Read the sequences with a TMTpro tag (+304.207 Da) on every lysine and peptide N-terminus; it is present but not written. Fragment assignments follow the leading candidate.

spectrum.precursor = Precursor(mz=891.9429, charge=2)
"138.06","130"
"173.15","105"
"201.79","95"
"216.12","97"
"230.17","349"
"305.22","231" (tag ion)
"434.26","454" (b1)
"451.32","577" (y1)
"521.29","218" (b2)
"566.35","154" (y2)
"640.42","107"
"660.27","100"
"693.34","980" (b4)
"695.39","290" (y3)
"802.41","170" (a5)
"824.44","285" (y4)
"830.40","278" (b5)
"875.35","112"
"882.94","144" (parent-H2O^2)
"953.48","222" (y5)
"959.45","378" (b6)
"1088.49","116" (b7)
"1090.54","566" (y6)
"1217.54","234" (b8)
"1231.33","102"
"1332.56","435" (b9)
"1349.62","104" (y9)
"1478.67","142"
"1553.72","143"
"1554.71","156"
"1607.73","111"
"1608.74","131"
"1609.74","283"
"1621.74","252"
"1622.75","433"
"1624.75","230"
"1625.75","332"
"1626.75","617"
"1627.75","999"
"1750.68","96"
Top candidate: ESGDHEEEDK
Certainty: 0.99
Error: +8.3 ppm
Intensity explained: 53%
Protein: Hepatoma-derived growth factor (Hdgf, P51859)
Taxon: Mus musculus
Order not shown by the fragments: G3-D4

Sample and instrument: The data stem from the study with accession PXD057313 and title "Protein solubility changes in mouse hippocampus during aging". Source species: Mus musculus. Conditions of this sample: run type: fraction series; material: hippocampus; fraction: 8. Cleaved with trypsin. The mass spectrometer used was Orbitrap Exploris 480, with HCD as the fragmentation method.